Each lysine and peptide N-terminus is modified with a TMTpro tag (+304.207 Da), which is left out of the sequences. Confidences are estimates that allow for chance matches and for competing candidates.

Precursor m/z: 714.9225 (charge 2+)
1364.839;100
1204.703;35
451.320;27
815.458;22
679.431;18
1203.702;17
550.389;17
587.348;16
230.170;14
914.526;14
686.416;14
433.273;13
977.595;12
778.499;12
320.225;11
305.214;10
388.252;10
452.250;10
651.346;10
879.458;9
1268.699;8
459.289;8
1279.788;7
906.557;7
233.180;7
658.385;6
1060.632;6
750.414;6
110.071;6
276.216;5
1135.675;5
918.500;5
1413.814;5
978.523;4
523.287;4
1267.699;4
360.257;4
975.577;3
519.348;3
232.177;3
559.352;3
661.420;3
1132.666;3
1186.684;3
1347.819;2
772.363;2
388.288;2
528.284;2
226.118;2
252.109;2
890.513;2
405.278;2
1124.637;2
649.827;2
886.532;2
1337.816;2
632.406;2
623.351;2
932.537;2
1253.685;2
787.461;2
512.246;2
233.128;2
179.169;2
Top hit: M(+15.99)AQVEVK (confidence 0.99)
PTMs: oxidation on M1 | Explained intensity: 41% | Organism: Mus musculus
Interpreted peaks: 451.32 [y1]; 815.46 [b5-CH4SO]; 679.43 [y3]; 550.39 [y2]; 587.35 [b3-CH4SO]; 914.53 [b6-CH4SO]; 686.42 [b4-CH4SO]; 977.60 [y6]; 778.50 [y4]; 305.21 [cleaved tag]; 452.25 [b1]; 651.35 [b3]; 879.46 [b5]; 459.29 [b2-CH4SO]; 906.56 [y5]; 750.41 [b4]; 978.52 [b6]; 523.29 [b2]; 661.42 [y3-H2O]; 623.35 [a3]

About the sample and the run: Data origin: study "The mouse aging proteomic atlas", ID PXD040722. Sample origin: Mus musculus. Enzyme: trypsin. For these measurements the instrument was Orbitrap Fusion Lumos.